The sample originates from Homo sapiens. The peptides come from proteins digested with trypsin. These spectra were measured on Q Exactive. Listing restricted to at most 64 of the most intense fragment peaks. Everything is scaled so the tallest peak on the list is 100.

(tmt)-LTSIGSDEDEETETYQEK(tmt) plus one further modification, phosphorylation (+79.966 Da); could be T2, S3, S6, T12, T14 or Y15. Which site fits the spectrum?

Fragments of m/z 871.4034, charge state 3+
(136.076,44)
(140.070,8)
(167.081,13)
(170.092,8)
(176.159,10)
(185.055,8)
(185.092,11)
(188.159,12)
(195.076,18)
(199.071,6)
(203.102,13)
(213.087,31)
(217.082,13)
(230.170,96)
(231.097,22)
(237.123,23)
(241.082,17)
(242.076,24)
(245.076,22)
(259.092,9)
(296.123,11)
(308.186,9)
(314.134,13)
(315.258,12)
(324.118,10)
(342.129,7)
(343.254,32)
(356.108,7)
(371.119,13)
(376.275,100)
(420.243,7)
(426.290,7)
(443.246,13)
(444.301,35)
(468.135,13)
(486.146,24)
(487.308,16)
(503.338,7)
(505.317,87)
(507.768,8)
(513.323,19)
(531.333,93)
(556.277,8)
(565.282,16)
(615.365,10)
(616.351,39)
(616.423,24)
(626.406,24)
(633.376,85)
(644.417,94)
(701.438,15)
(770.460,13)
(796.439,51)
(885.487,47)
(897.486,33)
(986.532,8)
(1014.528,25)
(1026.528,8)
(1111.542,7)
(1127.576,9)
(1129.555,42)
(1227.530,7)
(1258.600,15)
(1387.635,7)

There is a fit between b3+ at 531.333, b4+ at 644.417 and b5+ at 701.438 and S6, and none between b3+ at 531.333, b4+ at 644.417 and b5+ at 701.438 and S3. The evidence from b2+ at 444.301, b3+ at 531.333 and b4+ at 644.417 fits S6 and not T2. A fit to y7+ at 1127.576 and b9+ at 1227.530 is obtained with S6 and not with T12. The site of modification is S6; the peptide is (tmt)-LTSIGS(ph)DEDEETETYQEK(tmt).

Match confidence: confident
Fragment annotation: 136.076 = imm Y; 203.102 = internal ET-CO; 213.087 = internal ET-H2O; 217.082 = internal DE-CO; 230.170 = intact tag; 231.097 = internal ET; 241.082 = internal EE-H2O; 245.076 = internal DE; 259.092 = internal EE; 308.186 = y3-H2O++; 315.258 = a1+; 343.254 = b1+; 376.275 = y1+; 426.290 = b2-H2O+; 444.301 = b2+; 487.308 = y2-H2O+; 503.338 = a3+; 505.317 = y2+; 513.323 = b3-H2O+; 531.333 = b3+; 615.365 = y3-H2O+; 616.351 = y3-NH3+; 616.423 = a4+; 626.406 = b4-H2O+; 633.376 = y3+; 644.417 = b4+; 701.438 = b5+; 770.460 = b6-H3PO4+; 796.439 = y4+; 885.487 = b7-H3PO4+; 897.486 = y5+; 1014.528 = b8-H3PO4+; 1026.528 = y6+; 1127.576 = y7+; 1129.555 = b9-H3PO4+; 1227.530 = b9+; 1258.600 = b10-H3PO4+; 1387.635 = b11-H3PO4+